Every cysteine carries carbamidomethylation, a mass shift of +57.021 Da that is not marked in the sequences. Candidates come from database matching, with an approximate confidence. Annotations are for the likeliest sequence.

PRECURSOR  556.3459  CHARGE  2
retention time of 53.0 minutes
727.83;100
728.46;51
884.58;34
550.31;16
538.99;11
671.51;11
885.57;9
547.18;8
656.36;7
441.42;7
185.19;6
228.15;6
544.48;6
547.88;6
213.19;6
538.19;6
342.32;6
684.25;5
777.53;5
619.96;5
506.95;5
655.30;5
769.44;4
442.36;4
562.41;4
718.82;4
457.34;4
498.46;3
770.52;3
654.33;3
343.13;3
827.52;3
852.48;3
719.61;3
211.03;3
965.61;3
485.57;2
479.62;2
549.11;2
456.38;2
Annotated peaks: {"y9": 884.58, "y6": 671.51, "y9 M+1": 885.57, "b5": 441.42, "b2": 228.15, "y10++": 506.95, "y8": 827.52, "b9": 852.48, "b10": 965.61}
Ranking:
  VQGGVAQLVIK [very strong]
Modifications: none
Precursor error: +1.0 ppm
Matched intensity: 21%
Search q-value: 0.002
Source protein: Secreted and transmembrane protein 1 (SECTM1, Q8WVN6)
Residues: 95-105
Species: Homo sapiens
Neutral mass: 1110.677 Da
Order taken from the database: G4-V5, A6-V9

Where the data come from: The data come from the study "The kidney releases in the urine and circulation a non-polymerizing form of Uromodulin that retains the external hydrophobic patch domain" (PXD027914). Taxonomy: Homo sapiens. Experimental condition: method: Orbitrap Fusion Lumos, trypsin digest, CID. For digestion, trypsin was used. Fragmentation used: CID. Fragments were measured at unit resolution, so match them within 0.5 m/z.